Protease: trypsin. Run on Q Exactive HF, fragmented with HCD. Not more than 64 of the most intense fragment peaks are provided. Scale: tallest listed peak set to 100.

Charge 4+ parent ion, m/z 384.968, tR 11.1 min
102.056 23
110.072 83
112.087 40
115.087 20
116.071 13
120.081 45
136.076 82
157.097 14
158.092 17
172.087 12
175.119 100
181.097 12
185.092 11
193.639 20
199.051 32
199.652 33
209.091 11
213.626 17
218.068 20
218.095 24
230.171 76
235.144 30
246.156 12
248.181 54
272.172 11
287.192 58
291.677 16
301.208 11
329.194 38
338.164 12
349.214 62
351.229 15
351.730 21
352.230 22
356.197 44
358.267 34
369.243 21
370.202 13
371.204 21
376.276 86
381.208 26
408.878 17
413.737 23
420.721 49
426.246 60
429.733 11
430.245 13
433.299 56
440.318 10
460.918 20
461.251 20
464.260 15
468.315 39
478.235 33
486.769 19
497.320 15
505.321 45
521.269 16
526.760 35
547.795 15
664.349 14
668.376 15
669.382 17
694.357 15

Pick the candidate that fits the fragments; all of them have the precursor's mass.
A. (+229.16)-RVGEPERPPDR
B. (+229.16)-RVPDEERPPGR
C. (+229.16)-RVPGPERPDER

It's B: (+229.16)-RVPDEERPPGR. The matched b and y ions number 3 for A, 13 for B and 4 for C.

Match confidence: 0.99
Fragment ions: y1 (175.12), whole tag (230.17), b4^2+ (349.21), y4 (426.25), y7^2+ (420.72), y6^2+ (356.20), immonium R-NH3 (112.09), b2-NH3 (468.32), y3 (329.19), y9^2+ (526.76), y8^2+ (478.24), immonium E (102.06), b5^2+ (413.74), b7^3+ (371.20), b1^2+ (193.64), y1-NH3 (158.09), y4^2+ (213.63), y5^2+ (291.68), b7-NH3^2+ (547.80), y6-NH3 (694.36)